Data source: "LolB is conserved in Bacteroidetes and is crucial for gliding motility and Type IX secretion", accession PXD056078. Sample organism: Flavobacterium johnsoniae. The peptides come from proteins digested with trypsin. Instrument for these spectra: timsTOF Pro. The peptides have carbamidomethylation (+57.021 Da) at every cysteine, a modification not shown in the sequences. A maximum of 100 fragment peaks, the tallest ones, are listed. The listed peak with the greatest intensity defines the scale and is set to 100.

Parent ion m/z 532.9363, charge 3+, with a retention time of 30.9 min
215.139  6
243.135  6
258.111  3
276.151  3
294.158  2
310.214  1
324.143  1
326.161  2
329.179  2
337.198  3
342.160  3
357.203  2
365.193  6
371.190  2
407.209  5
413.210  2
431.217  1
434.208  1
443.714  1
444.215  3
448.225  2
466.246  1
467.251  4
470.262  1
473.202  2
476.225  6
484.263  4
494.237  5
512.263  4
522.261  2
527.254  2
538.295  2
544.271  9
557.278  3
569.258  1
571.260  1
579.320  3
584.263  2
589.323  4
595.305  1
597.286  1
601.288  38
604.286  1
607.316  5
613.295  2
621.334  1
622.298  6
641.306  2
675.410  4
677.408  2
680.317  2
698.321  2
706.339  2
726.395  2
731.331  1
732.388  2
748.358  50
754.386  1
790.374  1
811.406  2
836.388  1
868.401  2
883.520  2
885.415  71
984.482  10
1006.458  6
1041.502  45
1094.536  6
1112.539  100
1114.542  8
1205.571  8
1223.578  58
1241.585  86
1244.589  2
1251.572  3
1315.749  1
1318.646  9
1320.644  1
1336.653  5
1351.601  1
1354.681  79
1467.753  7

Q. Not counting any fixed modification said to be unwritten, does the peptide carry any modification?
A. No, there is none to report.

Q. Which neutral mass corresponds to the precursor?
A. (m/z − 1.00728) × 3 = 1595.787 Da.

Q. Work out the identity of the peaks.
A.
a2 215.139
b2 243.135
EAG internal 258.111
GVH internal 294.158
AGVH internal 365.193
LEAG internal 371.190
y3 407.209
y7-H2O 2+ 434.208
b4-H2O 467.251
precursor-NH3 3+ 527.254
b5-H2O 538.295
y4 544.271
y5-NH3 584.263
b6-H2O 595.305
y5 601.288
y6-NH3 731.331
y6 748.358
y7-NH3 868.401
y7 885.415
y8 984.482
y9 1041.502
y10-H2O 1094.536
y10 1112.539
y11-H2O 1223.578
y11 1241.585
y12-H2O 1336.653
y12 1354.681
y13 1467.753

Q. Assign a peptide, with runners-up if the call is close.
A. ELLEAGVHFGHMTR
Estimated probability: 0.99
Not ruled out: none found